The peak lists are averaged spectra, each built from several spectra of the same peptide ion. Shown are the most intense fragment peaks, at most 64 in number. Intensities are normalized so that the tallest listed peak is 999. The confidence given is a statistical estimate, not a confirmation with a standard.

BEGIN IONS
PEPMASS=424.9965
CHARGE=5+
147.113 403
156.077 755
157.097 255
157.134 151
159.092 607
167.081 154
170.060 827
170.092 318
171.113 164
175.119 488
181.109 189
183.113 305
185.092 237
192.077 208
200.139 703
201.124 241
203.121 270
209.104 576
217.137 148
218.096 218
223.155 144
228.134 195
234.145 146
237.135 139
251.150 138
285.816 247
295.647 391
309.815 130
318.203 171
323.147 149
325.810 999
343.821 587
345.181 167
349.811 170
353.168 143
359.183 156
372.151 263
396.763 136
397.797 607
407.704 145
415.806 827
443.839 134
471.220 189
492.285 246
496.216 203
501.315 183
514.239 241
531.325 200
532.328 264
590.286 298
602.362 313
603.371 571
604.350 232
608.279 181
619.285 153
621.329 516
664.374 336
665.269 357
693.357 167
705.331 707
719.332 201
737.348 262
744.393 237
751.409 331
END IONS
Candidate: WATHGEPSEVNAHPHVSEH
Match confidence: 90%
Modifications: none | Formula: C92H129N29O30
Identified fragments: y1 = 156.077; imm W = 159.092; NAH internal = 323.147; y6(2+) = 353.168; y3 = 372.151; y4 = 471.220; y9(2+) = 514.239; y5 = 608.279; y11-18(2+) = 619.285; y6 = 705.331

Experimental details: Species sampled: Escherichia coli. Fragmentation mode: HCD.